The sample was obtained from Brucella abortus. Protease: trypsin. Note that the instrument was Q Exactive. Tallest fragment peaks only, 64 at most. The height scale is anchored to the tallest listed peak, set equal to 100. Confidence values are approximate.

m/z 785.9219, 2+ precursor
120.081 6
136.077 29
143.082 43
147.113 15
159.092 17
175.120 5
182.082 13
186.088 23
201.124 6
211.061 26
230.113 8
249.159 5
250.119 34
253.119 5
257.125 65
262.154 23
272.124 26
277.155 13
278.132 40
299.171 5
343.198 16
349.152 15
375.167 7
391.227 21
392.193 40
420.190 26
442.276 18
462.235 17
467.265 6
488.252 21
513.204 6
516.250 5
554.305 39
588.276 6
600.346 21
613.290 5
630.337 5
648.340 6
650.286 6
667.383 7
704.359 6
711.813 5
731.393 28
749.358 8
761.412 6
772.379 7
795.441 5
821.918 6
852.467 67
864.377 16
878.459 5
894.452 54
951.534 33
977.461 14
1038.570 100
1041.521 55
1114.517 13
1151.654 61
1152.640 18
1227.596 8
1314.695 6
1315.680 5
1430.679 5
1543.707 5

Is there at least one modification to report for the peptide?
The answer is no.

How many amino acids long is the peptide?
It contains 14 residues.

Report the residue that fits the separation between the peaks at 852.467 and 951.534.
Here the gap is 99.067, a match for valine (V) with its residue mass of 99.068.

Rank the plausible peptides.
AANYLSVGQIYLMK (near certain)

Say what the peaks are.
[(136.077, "Y immonium"), (143.082, "b2+"), (147.113, "y1+"), (186.088, "internal AN"), (201.124, "internal LS"), (249.159, "internal YL-CO"), (257.125, "b3+"), (277.155, "internal YL"), (299.171, "internal GQI"), (349.152, "internal ANY"), (392.193, "a4+"), (420.190, "b4+"), (462.235, "internal ANYL"), (516.250, "b5-NH3+"), (554.305, "y4+"), (667.383, "y5+"), (795.441, "y6+"), (852.467, "y7+"), (951.534, "y8+"), (1038.570, "y9+"), (1151.654, "y10+")]